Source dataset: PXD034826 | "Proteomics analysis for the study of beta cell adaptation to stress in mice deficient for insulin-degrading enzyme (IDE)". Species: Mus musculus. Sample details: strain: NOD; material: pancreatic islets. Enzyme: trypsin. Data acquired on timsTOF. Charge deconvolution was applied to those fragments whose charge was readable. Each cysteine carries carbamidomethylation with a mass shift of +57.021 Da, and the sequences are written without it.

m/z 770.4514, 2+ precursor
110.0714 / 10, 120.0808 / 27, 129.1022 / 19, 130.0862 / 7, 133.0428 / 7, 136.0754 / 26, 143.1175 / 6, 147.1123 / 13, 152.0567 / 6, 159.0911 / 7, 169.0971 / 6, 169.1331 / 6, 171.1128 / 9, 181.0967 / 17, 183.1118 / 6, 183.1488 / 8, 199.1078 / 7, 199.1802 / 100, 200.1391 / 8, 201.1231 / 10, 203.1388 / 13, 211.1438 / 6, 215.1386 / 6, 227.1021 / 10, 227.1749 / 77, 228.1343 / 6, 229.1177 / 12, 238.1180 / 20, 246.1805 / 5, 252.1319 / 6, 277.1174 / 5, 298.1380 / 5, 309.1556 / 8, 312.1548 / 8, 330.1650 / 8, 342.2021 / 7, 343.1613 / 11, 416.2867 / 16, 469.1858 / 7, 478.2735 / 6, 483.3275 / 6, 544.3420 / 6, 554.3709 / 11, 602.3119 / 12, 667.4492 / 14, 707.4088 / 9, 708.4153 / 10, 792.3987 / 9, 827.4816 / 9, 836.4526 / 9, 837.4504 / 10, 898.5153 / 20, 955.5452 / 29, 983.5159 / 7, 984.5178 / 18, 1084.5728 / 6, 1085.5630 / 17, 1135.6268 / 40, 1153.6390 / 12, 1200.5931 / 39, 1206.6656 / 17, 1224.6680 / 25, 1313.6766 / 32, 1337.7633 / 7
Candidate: KGLIAAICAGPTALLA
Estimated confidence: 99%
PTMs: only the fixed ones
Mass error: +1.8 ppm
Matched intensity: 24%
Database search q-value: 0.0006
Taxon: Mus musculus
Observed mass: 1538.888 Da
Order taken from the database: K1-A5, P11-T12, L15-A16
Peak labels: y2 (203.1388), b5 (483.3275), b6 (554.3709), b7 (667.4492), b8 (827.4816), b9 (898.5153), b10 (955.5452), b10²⁺ (478.2735), b12 (1153.6390), b13 (1224.6680), b14 (1337.7633), b2-NH3 (169.0971), b12-H2O (1135.6268), b13-H2O (1206.6656), immonium C(cam) (133.0428)